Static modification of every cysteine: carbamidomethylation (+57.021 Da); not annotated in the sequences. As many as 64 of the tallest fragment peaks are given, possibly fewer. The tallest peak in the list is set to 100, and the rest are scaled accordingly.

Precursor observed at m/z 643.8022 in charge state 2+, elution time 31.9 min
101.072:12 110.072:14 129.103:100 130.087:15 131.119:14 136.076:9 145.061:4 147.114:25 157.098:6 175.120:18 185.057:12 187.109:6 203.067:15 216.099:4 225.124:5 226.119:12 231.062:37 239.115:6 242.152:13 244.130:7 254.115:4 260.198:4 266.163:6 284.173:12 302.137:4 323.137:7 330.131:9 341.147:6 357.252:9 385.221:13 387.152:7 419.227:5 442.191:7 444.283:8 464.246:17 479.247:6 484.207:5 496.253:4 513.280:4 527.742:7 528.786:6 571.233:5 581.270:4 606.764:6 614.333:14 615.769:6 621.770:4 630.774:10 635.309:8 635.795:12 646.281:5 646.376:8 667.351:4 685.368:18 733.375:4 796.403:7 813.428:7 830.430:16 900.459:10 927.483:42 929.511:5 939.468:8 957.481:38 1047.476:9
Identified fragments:
ion	m/z
y1 +K	147.114
y2 +H	284.173
y3 +T	385.221
y4 +Q	513.280
y5 +T	614.333
y6 +A	685.368
y7 +Q	813.428
y8 +S	900.459
y9 +G	957.481
y9^2+	479.247
b2 +DD	231.062
b3 +V	330.131
b4 +G	387.152
y1-H2O	129.103
y1-NH3	130.087
y2-H2O	266.163
y4-NH3	496.253
y6-H2O	667.351
y7-NH3	796.403
y9-H2O	939.468
a2	203.067
a3	302.137
internal VGS-H2O	226.119
internal VGS	244.130
Imm-Q	101.072
Imm-H	110.072
Putative IDs:
1. DDVGSQATQTHK: 0.99
Modified residues: none
Species: Candida albicans

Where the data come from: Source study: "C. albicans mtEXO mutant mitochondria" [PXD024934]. The sample was sourced from Candida albicans. Sample conditions: material: isolated mitochondria; extract: FASP trypsin digest. Digest: trypsin. These are HCD spectra acquired on LTQ Orbitrap Elite.